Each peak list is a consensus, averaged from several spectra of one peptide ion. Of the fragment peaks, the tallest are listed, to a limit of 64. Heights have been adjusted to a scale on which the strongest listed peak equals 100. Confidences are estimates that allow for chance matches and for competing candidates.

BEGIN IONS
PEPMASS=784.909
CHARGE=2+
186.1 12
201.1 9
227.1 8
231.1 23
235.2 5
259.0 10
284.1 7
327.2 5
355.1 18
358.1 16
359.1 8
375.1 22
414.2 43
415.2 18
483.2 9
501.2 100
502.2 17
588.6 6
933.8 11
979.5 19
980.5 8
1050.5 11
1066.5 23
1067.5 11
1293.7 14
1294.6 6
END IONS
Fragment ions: 501.2 = y4, 979.5 = y8, 1066.5 = y9 +S, 1293.7 = y11 +VQ, 375.1 = b3 +QFV, 483.2 = y4-H2O, 259.0 = b2-NH3, 358.1 = b3-NH3, 1050.5 = b9-H2O, 502.2 = y4 13C, 1067.5 = y9 13C, 1294.6 = y11 13C
Peptide matches:
  QFVQSFFLAPQEK, probability 90%
Elemental formula: C75H109N17O20 | Monoisotopic mass: 1567.8035 Da | Intensity explained: 59% | Backbone bonds with an ion: 5 of 12 | Order not fixed by the main ion series: Q1-F2, F6-A9, P10-K13

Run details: The biological source of the sample is Zea mays. Tandem mass spectra were obtained by HCD. Fragments were measured at unit resolution, so match them within 0.5 m/z.